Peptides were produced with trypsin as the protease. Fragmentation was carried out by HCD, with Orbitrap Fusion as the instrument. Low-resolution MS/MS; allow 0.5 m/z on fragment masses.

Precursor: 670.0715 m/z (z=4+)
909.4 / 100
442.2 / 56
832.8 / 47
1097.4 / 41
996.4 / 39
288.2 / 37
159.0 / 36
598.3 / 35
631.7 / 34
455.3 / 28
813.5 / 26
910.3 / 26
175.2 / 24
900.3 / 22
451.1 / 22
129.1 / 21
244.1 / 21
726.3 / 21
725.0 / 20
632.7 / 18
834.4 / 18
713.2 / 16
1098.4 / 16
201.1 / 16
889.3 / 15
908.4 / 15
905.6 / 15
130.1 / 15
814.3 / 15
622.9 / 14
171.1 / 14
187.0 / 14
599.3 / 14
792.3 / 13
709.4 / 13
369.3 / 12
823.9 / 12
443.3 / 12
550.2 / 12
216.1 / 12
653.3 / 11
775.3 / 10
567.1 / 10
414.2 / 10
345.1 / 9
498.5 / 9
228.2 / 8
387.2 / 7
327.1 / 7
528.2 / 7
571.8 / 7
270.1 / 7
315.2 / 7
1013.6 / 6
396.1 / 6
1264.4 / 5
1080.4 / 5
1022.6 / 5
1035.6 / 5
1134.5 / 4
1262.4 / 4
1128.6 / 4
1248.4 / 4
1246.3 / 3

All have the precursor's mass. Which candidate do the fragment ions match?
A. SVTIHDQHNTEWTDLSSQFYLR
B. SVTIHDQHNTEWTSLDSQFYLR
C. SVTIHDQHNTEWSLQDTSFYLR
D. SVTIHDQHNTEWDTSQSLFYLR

Result: A, SVTIHDQHNTEWTDLSSQFYLR. Matched fragment ions of the b and y series: 24 for A, 20 for B, 19 for C and 18 for D.

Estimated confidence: 99%
Fragment annotation:
175.2,y1
288.2,y2
451.1,y3
598.3,y4
726.3,y5
813.5,y6
900.3,y7
1013.6,y8
1128.6,y9
1246.3,y20++
187.0,b2
653.3,b6
327.1,b6++
1262.4,b11
631.7,b11++
725.0,b12++
775.3,b13++
832.8,b14++
889.3,b15++
709.4,y5-NH3
996.4,y8-NH3
622.9,b11-H2O++
823.9,y13++ or b14-H2O++
159.0,imm. W
599.3,y4 13C
814.3,y6 13C